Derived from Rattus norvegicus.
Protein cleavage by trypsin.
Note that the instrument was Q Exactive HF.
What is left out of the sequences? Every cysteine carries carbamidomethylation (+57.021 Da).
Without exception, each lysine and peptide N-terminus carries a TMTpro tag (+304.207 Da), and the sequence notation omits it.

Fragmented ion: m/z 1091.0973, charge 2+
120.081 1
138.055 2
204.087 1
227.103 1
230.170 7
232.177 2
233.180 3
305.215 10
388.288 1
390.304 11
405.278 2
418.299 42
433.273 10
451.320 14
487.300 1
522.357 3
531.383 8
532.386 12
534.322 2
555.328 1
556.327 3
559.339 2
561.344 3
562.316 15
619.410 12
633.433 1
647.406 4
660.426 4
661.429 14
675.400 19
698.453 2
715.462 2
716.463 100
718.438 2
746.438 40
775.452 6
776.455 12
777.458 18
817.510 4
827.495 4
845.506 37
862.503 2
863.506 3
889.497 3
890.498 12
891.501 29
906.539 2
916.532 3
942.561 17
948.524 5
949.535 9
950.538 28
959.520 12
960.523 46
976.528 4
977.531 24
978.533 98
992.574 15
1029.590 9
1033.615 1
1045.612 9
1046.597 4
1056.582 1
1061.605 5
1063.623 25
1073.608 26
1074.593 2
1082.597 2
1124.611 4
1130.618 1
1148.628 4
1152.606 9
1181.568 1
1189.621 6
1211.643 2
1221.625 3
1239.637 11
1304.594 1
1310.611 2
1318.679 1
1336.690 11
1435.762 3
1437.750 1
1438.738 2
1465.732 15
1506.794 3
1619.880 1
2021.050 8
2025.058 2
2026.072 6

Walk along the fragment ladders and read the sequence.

Precursor m/z 1091.0973, charge 2+, neutral mass 2180.180 Da.

y series, read from the C-terminus, beginning at water plus a proton (19.018):
y1 451.320: +432.302 = K(+304.21)
y2 522.357: +71.037 = A
y3 619.410: +97.053 = P
y4 716.463: +97.053 = P
y6 942.561: +226.098 = a gap that could be E + P
y7 1029.590: +87.029 = S
y8 1189.621: +160.031 = C(+57.02)
y10 1435.762: +246.141 = a gap that could be F + V
y11 1506.794: +71.032 = A
y12 1619.880: +113.086 = L/I
MH+ exceeds the last y ion by 561.31, corresponding to a gap that could be A + W, or C(+57.02) + P, or E + Q, after taking off the terminal +304.21

b ions in order from the N-terminus, measured from a proton (1.007):
b1 433.273: +432.266 = Q with the terminal +304.21
b2 562.316: +129.043 = E
b3 675.400: +113.084 = L/I
b4 746.438: +71.038 = A
b5 845.506: +99.068 = V
b6 992.574: +147.068 = F
b7 1152.606: +160.032 = C(+57.02)
b8 1239.637: +87.031 = S
b9 1336.690: +97.053 = P
b10 1465.732: +129.042 = E

Result: QELAVFCSPEPPAK, 2180.180 Da (calculated). Telling L from I takes more than these masses.

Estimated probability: 99%
Fragment matches: 451.320 = y1 | 522.357 = y2 | 619.410 = y3 | 716.463 = y4 | 942.561 = y6 | 1029.590 = y7 | 1189.621 = y8 | 1435.762 = y10 | 1506.794 = y11 | 1619.880 = y12 | 433.273 = b1 | 562.316 = b2 | 675.400 = b3 | 746.438 = b4 | 845.506 = b5 | 992.574 = b6 | 1152.606 = b7 | 1239.637 = b8 | 1336.690 = b9 | 1465.732 = b10 | 698.453 = y4-H2O | 827.495 = b5-H2O | 1221.625 = b8-H2O | 1318.679 = b9-H2O | 405.278 = a1 | 534.322 = a2 | 647.406 = a3 | 718.438 = a4 | 817.510 = a5 | 1124.611 = a7 | 1211.643 = a8 | 120.081 = imm(F) | 305.215 = tag ion